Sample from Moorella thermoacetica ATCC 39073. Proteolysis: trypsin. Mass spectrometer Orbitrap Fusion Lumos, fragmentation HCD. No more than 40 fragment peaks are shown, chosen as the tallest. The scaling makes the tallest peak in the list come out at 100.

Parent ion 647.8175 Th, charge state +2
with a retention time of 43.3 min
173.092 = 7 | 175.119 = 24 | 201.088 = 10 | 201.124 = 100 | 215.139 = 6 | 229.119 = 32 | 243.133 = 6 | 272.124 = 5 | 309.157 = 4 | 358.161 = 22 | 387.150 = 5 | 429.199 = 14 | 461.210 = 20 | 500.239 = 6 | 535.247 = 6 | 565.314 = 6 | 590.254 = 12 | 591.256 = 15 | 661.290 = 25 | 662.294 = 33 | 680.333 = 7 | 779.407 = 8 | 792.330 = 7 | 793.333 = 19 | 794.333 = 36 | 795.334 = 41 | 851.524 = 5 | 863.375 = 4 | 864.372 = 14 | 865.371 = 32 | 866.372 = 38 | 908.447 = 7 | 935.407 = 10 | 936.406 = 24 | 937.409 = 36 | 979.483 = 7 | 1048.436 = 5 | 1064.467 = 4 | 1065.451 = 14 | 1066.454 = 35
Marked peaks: 175.119 is y1, 565.314 is y4, 680.333 is y5, 779.407 is y6, 908.447 is y7, 979.483 is y8
First choice: VSEAEVDYNLR
Conf.: fairly confident
Alternative assignments: none close
PTMs: none; Molecular formula: C55H87N15O21; Mass error: +0.3 ppm; Bond coverage: 6 of 10; Peptide ends: one end was not made by the enzyme; Order not shown by the fragments: V1-E3, Y8-L10